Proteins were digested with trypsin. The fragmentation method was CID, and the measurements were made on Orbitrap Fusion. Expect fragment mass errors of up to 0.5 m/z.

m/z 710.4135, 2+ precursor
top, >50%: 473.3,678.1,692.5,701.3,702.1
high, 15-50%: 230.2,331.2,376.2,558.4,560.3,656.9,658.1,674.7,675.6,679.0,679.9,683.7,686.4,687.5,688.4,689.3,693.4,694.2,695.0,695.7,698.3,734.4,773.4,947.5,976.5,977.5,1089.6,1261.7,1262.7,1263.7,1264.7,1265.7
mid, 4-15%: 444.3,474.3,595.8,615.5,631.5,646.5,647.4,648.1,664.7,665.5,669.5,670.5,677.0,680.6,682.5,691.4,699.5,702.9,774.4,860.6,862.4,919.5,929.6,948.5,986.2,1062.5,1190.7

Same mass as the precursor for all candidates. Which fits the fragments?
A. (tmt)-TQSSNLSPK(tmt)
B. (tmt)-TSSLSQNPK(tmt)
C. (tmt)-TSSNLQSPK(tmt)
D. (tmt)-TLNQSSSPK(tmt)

(tmt)-TLNQSSSPK(tmt), choice D. How many b and y ions does each candidate match? 7 for A, 5 for B, 8 for C and 15 for D.

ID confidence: very high
What each peak is:
  701.3 precursor-18^2
  473.3 y2
  686.4 b4
  947.5 b7
  558.4 b3
  976.5 y7
  734.4 y5
  331.2 b1
  977.5 y7 isotope
  560.3 y3
  376.2 y1
  1089.6 y8
  773.4 b5
  444.3 b2
  860.6 b6
  647.4 y4
  474.3 y2 isotope
  919.5 a7
  774.4 b5 isotope
  929.6 b7-18
  948.5 b7 isotope
  862.4 y6